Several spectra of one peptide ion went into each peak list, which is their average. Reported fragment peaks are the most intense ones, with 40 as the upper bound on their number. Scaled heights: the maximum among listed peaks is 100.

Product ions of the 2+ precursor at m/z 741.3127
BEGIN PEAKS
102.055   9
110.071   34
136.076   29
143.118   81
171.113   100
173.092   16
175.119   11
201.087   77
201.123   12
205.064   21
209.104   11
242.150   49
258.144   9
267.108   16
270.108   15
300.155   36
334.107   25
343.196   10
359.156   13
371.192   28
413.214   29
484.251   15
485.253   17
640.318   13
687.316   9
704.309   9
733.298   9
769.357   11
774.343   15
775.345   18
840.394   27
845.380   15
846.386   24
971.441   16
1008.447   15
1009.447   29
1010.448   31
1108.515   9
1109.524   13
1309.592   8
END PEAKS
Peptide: M(ox)GELMAESHASM(ox)R
ID confidence: 0.70
Alternative assignments: M(ox)GELM(ox)AESHASMR (0.15)
Protein match: Galactokinase (galK, P0A6T3)
Residues: 290-302
Peak annotations, assuming the first:
* 102.055 = imm(E)
* 110.071 = imm(H)
* 175.119 = y1
* 205.064 = b2
* 270.108 = b3-64
* 334.107 = b3
* 640.318 = y6-64
* 704.309 = y6
* 769.357 = y7-64
* 840.394 = y8-64
* 971.441 = y9-64
* 1009.447 = b10-64
* 1010.448 = b10-64 iso1

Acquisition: The sample derives from Escherichia coli. Ion dissociation was performed by HCD.